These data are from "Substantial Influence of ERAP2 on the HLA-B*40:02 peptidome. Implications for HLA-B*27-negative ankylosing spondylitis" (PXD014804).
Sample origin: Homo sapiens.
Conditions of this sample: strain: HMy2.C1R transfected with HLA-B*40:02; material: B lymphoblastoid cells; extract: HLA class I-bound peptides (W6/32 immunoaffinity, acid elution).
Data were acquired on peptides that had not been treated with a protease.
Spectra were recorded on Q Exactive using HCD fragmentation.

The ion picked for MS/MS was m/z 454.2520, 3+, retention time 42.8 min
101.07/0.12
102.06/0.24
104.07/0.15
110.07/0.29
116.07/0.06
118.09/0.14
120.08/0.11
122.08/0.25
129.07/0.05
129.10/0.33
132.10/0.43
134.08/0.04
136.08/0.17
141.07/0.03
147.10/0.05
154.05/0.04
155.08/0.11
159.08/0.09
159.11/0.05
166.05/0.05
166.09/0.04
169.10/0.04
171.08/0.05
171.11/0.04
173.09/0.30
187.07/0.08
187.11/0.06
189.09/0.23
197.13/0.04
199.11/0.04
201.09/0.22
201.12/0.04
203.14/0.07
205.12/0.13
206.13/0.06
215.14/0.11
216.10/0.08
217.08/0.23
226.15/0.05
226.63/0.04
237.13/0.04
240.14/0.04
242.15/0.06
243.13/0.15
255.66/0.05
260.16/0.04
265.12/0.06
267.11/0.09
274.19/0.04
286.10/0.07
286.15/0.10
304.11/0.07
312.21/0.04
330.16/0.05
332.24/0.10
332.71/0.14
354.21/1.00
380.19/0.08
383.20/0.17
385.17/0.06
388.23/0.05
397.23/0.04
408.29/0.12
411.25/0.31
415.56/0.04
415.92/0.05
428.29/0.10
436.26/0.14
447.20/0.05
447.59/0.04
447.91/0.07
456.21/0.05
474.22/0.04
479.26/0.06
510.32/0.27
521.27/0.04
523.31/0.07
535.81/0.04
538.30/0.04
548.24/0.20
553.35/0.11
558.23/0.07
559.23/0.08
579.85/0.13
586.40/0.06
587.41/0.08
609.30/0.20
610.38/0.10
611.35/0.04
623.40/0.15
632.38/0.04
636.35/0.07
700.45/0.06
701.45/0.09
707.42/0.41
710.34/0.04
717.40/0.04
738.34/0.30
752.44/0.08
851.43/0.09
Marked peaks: 118.09 y1, 274.19 y2, 411.25 y3, 206.13 y3²⁺, 510.32 y4, 255.66 y4²⁺, 623.40 y5, 752.44 y6, 538.30 y9²⁺, 286.15 b2, 383.20 b3, 609.30 b5, 738.34 b6, 851.43 b7, 710.34 a6, 479.26 int(ELVH), 102.06 imm E, 110.07 imm H
Candidate: REPPEELVHRV
Posterior probability: 90%
Runners-up: none in contention
Mods: none
Formula: C59H97N19O18
Error: +6.1 ppm
Intensity explained: 23%
Backbone bonds with an ion: 8 of 10
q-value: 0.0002
Measured neutral mass: 1359.734 Da